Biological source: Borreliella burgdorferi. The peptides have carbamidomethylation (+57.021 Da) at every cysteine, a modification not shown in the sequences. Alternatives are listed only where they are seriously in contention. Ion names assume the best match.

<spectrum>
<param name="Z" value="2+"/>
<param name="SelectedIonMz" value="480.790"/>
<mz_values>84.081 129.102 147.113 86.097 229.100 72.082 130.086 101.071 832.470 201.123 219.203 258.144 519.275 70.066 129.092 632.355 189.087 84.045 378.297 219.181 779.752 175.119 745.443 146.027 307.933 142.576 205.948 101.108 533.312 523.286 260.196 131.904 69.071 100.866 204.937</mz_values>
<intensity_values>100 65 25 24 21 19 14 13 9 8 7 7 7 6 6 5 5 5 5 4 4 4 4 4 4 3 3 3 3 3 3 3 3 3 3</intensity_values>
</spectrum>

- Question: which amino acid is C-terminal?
  Lysine (K)

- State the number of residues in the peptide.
  8 residues long.

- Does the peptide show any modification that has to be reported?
  Yes, deamidation on N6.

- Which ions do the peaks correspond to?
  147.113 -> y1 +K, 519.275 -> y4 +EN[Deamidated]K, 632.355 -> y5 +I, 745.443 -> y6 +L, 832.470 -> y7 +S, 129.102 -> y1-H2O, 130.086 -> y1-NH3, 101.108 -> a1, 84.045 -> imm E-H2O, 84.081 -> imm K-NH3, 86.097 -> imm L/I

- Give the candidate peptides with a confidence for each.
  #1 KSLIEN[Deamidated]KK	99%

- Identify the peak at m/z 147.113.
  The peak at m/z 147.113 comes from y1, that is, the last residue (K), charge 1+.

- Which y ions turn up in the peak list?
  y1, y4, y5, y6 and y7.